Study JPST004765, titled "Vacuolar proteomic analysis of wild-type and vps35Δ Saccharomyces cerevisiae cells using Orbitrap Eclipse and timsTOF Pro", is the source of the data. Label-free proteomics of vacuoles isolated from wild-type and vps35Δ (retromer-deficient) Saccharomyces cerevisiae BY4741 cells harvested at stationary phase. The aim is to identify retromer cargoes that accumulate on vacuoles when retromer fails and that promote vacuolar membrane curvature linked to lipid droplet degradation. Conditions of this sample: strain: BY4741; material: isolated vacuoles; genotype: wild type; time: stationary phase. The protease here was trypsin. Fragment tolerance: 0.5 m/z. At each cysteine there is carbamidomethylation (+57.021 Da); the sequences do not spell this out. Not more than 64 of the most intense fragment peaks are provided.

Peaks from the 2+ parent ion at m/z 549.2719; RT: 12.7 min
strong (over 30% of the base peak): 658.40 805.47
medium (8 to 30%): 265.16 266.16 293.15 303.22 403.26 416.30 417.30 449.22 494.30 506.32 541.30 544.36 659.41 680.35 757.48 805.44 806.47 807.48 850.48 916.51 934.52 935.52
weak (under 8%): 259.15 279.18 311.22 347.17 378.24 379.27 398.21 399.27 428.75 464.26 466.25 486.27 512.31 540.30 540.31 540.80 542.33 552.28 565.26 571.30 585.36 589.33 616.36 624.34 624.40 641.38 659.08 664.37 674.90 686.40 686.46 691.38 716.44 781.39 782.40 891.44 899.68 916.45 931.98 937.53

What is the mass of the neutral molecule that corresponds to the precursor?
Using (m/z − 1.00728) × 2, the mass is 1096.529 Da.

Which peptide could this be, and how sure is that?
YEFNQLQR
Est. probability: 99%

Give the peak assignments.
265.16 = a2, 293.15 = b2, 303.22 = y2, 399.27 = y3-NH3, 403.26 = y6(2+), 416.30 = y3, 540.31 = parent-H2O(2+), 544.36 = y4, 641.38 = y5-NH3, 658.40 = y5, 664.37 = b5-H2O, 805.47 = y6, 806.47 = y6+i, 916.51 = y7-H2O, 934.52 = y7